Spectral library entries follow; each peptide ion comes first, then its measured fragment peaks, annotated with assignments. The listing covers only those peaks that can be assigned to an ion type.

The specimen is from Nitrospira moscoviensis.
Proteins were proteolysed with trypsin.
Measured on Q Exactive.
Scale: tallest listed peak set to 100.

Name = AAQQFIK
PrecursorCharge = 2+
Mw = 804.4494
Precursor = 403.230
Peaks
84.04;9 <imm Q-NH3>
84.08;100 <imm K-NH3>
86.10;82 <imm L/I>
101.07;26 <imm Q>
115.09;76 <a2+>
120.08;15 <imm F>
129.10;57 <y1-H2O+>
130.09;27 <y1-NH3+>
143.08;35 <b2+>
147.11;43 <y1+>
260.20;11 <y2+>
407.26;11 <y3+>
518.29;7 <y4-NH3+>
535.33;7 <y4+>
642.32;8 <b6-NH3+>
646.36;11 <y5-NH3+>
//
Match confidence: very strong, 99%